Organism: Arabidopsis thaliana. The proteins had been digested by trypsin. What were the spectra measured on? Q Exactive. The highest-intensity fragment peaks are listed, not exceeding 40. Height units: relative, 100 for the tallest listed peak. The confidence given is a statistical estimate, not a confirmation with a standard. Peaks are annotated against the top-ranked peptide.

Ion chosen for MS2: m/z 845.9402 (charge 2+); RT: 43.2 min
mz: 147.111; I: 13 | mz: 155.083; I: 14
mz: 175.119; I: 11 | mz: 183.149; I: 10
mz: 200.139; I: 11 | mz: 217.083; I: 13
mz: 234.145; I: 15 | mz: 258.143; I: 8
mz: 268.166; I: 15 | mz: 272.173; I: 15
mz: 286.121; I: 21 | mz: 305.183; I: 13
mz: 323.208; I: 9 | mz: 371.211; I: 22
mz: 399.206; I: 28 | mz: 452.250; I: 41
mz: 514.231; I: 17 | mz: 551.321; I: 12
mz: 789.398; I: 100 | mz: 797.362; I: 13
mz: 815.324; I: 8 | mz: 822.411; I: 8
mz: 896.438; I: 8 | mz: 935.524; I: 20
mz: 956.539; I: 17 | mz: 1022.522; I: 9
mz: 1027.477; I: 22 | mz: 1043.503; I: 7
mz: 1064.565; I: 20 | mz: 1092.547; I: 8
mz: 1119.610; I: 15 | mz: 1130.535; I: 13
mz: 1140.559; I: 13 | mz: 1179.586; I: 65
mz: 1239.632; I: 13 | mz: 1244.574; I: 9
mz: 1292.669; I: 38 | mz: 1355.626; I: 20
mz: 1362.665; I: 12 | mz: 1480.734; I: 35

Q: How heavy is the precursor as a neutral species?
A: Subtract 1.00728 from the m/z and multiply the result by 2: 1689.866 Da.

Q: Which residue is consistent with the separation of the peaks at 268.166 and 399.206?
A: It works out to 131.040, which fits methionine (M) (residue mass 131.040).

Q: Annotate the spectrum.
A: y_1 +K = 147.11 | y_2 +S = 234.15 | y_3 +A = 305.18 | y_4 +F = 452.25 | y_5 +V = 551.32 | y_9 = 935.52 | y_10 +E = 1064.57 | y_11 +D = 1179.59 | y_12 +I = 1292.67 | y_14 +GM = 1480.73 | y_15++ +P = 789.40 | b_3 +LPG = 268.17 | b_4 +M = 399.21 | b_10 = 1027.48 | b_11 +L = 1140.56 | b_12 +V = 1239.63 | a_2 = 183.15 | a_4 = 371.21 | internal PG = 155.08 | internal PGM = 286.12 | internal PGMID = 514.23

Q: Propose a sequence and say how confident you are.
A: LPGMIDEGDVLVFASK
Probability correct: 0.99

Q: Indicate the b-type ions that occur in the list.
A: b3, b4, b10, b11 and b12.

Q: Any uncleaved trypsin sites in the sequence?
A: No.

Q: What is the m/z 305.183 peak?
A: The ion at m/z 305.183 is y_3, corresponding to the last 3 residues (ASK), charge 1+.